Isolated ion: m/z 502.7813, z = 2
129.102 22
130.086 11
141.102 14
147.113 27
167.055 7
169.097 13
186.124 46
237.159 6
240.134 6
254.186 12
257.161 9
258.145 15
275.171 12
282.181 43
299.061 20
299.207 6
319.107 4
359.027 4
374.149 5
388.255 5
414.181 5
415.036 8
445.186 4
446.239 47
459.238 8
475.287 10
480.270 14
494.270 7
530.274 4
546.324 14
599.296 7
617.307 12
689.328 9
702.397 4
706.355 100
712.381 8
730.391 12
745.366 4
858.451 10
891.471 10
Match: LK[+57.0215]C[+57.0215]ASLQK, 90%
Formula: C42H77N13O13S | Calculated mass: 1003.5485 Da | Bond coverage: 7 of 7 | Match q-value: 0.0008 | Protein: Albumin (ALB, P02768) | Protein positions: 222-229 | Taxon: Homo sapiens | Neutral mass: 1003.548 Da | Order not fixed by the main ion series: none
Peak identities:
y6 706.355
y7++ 446.239
b2-NH3 282.181
y1 147.113
y1-H2O 129.102
y2-NH3 258.145
y5 546.324
b5 617.307
b6 730.391
y2 275.171
y1-NH3 130.086
b7 858.451
y4 475.287
y7 891.471
y6-NH3 689.328
y2-H2O 257.161
b6-H2O 712.381
b3 459.238
p-NH3++ 494.270
b5-H2O 599.296
b2 299.207
y3 388.255
int. C[+57.0215]AS 319.107
b4 530.274
a6 702.397

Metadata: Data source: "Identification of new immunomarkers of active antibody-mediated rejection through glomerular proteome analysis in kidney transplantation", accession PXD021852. The sample is from Homo sapiens. Experimental condition: material: laser-microdissected glomeruli from FFPE kidney allograft biopsy. Enzyme: trypsin. The mass spectrometer used for acquisition was Orbitrap Fusion Lumos.